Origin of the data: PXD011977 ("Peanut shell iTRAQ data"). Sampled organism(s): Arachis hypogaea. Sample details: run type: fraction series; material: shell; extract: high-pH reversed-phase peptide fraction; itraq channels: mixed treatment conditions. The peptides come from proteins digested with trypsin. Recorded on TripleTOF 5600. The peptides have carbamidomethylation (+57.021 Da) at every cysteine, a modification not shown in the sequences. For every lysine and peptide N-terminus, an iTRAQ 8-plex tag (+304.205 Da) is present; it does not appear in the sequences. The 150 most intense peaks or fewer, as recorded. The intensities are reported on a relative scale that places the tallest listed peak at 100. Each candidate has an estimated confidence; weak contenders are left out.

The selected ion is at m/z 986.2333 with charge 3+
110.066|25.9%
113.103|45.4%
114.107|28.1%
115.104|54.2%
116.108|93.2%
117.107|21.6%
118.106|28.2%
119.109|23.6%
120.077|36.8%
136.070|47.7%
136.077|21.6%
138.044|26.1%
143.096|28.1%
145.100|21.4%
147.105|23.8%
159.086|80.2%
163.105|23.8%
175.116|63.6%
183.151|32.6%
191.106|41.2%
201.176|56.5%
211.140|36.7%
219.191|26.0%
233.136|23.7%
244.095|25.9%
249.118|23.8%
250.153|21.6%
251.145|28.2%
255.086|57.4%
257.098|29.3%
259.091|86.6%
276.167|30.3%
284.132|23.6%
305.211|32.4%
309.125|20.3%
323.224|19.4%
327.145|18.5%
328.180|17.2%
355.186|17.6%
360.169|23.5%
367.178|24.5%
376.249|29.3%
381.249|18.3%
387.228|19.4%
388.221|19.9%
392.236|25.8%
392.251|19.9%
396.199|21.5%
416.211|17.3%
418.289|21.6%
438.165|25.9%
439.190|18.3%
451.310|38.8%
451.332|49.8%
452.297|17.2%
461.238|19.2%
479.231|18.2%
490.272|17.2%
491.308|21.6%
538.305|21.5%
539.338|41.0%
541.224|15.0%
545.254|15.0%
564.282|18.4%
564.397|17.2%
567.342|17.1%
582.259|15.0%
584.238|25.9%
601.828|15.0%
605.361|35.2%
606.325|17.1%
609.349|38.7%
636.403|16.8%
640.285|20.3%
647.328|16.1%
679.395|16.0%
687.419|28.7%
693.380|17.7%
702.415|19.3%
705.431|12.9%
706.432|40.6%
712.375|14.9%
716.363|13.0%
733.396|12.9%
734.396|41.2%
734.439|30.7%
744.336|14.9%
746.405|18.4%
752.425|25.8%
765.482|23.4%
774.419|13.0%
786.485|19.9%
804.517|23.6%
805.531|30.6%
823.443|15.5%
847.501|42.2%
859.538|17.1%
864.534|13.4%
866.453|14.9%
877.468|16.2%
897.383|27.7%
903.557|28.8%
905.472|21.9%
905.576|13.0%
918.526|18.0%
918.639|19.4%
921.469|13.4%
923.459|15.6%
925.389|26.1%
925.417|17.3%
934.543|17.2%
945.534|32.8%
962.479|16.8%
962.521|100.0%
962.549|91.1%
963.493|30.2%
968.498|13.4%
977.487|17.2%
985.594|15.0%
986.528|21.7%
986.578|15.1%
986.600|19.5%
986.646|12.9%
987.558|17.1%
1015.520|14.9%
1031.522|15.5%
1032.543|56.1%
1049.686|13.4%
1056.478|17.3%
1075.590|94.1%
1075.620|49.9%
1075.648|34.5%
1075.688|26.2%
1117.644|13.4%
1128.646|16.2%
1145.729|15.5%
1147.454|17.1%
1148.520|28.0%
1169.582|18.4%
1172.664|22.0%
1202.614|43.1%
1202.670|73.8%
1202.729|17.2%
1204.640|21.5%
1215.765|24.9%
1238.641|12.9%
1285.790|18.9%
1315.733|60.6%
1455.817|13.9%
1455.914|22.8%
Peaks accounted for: y1 at 175.116, y5 at 609.349, y6 at 746.405, y9 at 1032.543, y11 at 1202.614, y11++ at 601.828, y12 at 1315.733, b1 at 392.251, b2 at 491.308, b3 at 605.361, b4 at 734.396, b5 at 847.501, b6 at 962.521, b7 at 1075.590, b8 at 1172.664, y9-NH3 at 1015.520, imm(Y) at 136.077, tag reporter at 113.103, tag reporter at 114.107, tag reporter at 115.104, tag reporter at 116.108, tag reporter at 117.107, tag reporter at 118.106, tag reporter at 119.109
Match: SVNELDLPILGWLGLSAQHGTIYR [near certain, 99%]
Formula: C128[13C]7H214N35[15N]O38
Matched intensity: 24%
Backbone bonds with an ion: 14 of 23
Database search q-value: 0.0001
Measured neutral mass: 2955.678 Da